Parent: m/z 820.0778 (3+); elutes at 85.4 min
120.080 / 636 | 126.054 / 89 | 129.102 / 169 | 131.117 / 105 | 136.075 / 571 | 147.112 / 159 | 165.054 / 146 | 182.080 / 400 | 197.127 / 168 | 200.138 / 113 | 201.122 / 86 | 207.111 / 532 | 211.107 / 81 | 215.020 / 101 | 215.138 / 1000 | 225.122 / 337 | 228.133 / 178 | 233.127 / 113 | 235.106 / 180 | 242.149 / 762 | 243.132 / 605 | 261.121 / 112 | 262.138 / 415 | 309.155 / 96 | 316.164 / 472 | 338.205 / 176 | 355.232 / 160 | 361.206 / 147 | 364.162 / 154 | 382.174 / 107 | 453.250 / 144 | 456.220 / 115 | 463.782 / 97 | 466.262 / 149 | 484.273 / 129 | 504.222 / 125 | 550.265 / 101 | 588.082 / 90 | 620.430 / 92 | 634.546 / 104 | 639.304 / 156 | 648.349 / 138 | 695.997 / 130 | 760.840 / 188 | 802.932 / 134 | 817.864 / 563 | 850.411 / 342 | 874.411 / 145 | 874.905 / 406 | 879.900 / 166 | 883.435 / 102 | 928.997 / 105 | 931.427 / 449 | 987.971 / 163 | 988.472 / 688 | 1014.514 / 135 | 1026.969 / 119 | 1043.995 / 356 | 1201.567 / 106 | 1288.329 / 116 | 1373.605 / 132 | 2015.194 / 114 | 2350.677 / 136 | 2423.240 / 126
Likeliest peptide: EILQLNLNFD(+57.02)VDHSDSSLVDK
Est. probability: 50%
Competing matches: EILQLNLNFDVDH(+57.02)SDSSLVDK (30%); EILQLNLNFDVD(+57.02)HSDSSLVDK (5%)
Localization is not certain.
Protein match: Dolichyl-diphosphooligosaccharide--protein glycosyltransferase subunit SWP1 (SWP1, Q02795); Location: 153-173; Precursor neutral mass: 2457.212 Da
Fragment assignments (first sequence):
mz,ion
215.138,a2
242.149,internal-LQ
120.080,imm F
243.132,b2
817.864,y14++
316.164,y6-NH3++
931.427,y16++
262.138,y2
850.411,y8
225.122,b2-H2O
760.840,y13++
228.133,internal-LN
338.205,b3-H2O
129.102,y1-H2O
987.971,y17++
355.232,internal-ILQ
147.112,y1
466.262,b4-H2O
361.206,y3
874.411,y15++
648.349,y6
1373.605,y12
484.273,b4
200.138,internal-LN-CO
1201.567,y11
201.122,internal-SL

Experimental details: Material from Saccharomyces cerevisiae was analysed. Sample details: strain: BY4742 derivative; material: purified oligosaccharyltransferase complex; genotype: OST3 complex only (ost6 deletion, OST3 overexpression, OST4-1D4 tag); extract: tryptic peptides, EndoH deglycosylated. The sample was digested using trypsin. Tandem mass spectra were obtained on Q Exactive by means of HCD fragmentation.